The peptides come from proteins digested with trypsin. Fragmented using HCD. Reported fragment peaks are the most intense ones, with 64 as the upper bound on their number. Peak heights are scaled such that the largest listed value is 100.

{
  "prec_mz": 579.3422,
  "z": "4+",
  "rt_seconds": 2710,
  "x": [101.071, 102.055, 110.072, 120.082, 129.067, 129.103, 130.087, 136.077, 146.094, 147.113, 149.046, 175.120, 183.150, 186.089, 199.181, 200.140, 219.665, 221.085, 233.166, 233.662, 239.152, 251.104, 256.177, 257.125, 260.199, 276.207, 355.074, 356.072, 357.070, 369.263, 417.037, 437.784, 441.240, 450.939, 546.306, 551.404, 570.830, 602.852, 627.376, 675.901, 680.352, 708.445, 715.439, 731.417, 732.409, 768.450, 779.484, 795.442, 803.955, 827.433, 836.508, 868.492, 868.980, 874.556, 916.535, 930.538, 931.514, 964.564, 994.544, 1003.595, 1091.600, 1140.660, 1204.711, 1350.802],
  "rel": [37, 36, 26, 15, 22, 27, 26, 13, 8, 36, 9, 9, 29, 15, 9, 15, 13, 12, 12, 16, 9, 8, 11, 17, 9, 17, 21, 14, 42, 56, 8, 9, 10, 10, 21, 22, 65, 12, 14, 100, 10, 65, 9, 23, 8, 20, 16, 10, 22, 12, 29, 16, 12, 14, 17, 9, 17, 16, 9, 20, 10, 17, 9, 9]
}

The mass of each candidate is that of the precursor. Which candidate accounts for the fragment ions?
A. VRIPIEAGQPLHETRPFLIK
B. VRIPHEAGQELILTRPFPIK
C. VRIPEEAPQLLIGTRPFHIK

Answer A: VRIPIEAGQPLHETRPFLIK. Matched fragment ions of the b and y series: 21 for A, 6 for B and 6 for C.

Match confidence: very strong, 99%
Fragment assignments: [(101.07, "imm(Q)"), (102.06, "imm(E)"), (110.07, "imm(H)"), (120.08, "imm(F)"), (129.07, "int(AG)"), (129.10, "y(1)-H2O"), (130.09, "y(1)-NH3"), (147.11, "y(1)"), (186.09, "int(GQ)"), (233.66, "b(4)²⁺"), (239.15, "b(2)-NH3"), (256.18, "b(2)"), (257.13, "int(AGQ)"), (260.20, "y(2)"), (369.26, "b(3)"), (437.78, "y(7)²⁺"), (450.94, "y(11)³⁺"), (570.83, "y(9)²⁺"), (627.38, "y(10)²⁺"), (675.90, "y(11)²⁺"), (708.45, "b(6)"), (731.42, "y(12)-NH3²⁺"), (768.45, "y(13)²⁺"), (779.48, "b(7)"), (795.44, "y(14)-NH3²⁺"), (803.96, "y(14)²⁺"), (836.51, "b(8)"), (868.49, "y(15)²⁺"), (874.56, "y(7)"), (964.56, "b(9)"), (1003.60, "y(8)"), (1140.66, "y(9)"), (1350.80, "y(11)")]